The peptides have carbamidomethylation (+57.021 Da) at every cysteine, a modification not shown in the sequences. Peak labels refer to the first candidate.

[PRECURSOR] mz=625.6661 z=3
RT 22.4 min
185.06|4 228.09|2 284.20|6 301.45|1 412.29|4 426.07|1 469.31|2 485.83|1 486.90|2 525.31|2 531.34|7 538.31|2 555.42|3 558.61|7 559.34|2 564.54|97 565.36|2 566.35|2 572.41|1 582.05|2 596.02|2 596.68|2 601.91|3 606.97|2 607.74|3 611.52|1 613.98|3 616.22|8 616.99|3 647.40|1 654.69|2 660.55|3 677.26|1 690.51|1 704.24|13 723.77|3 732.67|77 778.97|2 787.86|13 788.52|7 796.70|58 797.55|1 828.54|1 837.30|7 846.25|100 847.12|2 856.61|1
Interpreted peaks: 660.55: y11^2, 704.24: y12^2, 732.67: y13^2, 796.70: y14^2, 846.25: y15^2, 564.54: y15^3, 185.06: b2, 284.20: b3, 469.31: b5, 787.86: y14-NH3^2 or y14-H2O^2
Candidates:
- AIVQGSEDQEKYPIVAK	99%
Mods: none
Formula: C83H135N21O28
Calculated mass: 1873.9785 Da
Precursor mass error: -1.1 ppm
Explained intensity: 79%
Residues whose order the peaks leave open: A1-I2, E7-K17

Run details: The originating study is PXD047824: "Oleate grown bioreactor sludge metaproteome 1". Experimental condition: organism: bioreactor sludge microbial community; material: anaerobic bioreactor sludge; treatment: oleate (C18:1); medium: oleate; extract: SDS-PAGE gel fraction, trypsin digest; method: nanoLC-MS/MS, LTQ-Orbitrap. Cleavage enzyme: trypsin. Fragmentation was carried out by CID. Fragment m/z values are accurate only to about 0.5.